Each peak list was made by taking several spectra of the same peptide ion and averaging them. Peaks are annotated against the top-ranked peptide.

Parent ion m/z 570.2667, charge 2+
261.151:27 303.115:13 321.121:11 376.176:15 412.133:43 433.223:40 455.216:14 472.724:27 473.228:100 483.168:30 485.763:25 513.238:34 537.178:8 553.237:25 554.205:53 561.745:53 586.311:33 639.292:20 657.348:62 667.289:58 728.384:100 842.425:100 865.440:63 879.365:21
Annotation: y3 (261.15); y4 (376.18); b3 (412.13); y9^2 (433.22); y5-H2O (455.22); y5 (473.23); b4 (483.17); y10^2 (513.24); b5-NH3 (537.18); b5 (554.21); precursor-NH3^2 (561.75); y6 (586.31); a6 (639.29); y7 (657.35); b6 (667.29); y8 (728.38); y9 (865.44); b8 (879.37)
Best hit: NC[Carbamidomethyl]HAALPDGGK (prob. 0.99)
Calculated monoisotopic mass: 1138.5189 Da | Share of listed intensity explained: 79%

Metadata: Origin (species): Zea mays. Method used for fragmentation: CID.